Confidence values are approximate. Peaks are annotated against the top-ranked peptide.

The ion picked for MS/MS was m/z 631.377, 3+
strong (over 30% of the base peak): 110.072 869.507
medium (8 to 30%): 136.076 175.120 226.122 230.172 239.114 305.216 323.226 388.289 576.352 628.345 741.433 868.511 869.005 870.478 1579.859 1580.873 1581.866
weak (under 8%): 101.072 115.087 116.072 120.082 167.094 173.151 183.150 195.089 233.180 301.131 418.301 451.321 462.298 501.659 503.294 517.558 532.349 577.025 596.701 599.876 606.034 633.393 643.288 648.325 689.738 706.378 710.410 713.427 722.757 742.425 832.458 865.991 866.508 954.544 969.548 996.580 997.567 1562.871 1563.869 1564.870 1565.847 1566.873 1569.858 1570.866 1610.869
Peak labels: 175.120: y(1) +R | 628.345: y(5) | 741.433: y(6) +I | 870.478: y(7) +E | 969.548: y(8) +V | 462.298: b(3)^2 +(tmtpro)-GK(tmtpro)E | 576.352: b(5)^2 +VE | 101.072: imm(Q) | 305.216: cleaved tag
Suggested sequence: (tmtpro)-GK(tmtpro)EVEIPQVER
Estimated confidence: fairly confident, 90%
Formula: C71[13C]14H144N18[15N]4O25; Bond coverage: 5 of 10; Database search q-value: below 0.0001; From protein: Major facilitator superfamily domain-containing protein 6 (Mfsd6, Q8CBH5); Species: Mus musculus; Residues whose order the peaks leave open: G1-E3, P7-E10

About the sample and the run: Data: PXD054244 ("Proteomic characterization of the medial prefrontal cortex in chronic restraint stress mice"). Taxonomy: Mus musculus. The sample: material: medial prefrontal cortex. Proteolysis was carried out with trypsin. MS/MS acquired on Orbitrap Fusion Lumos.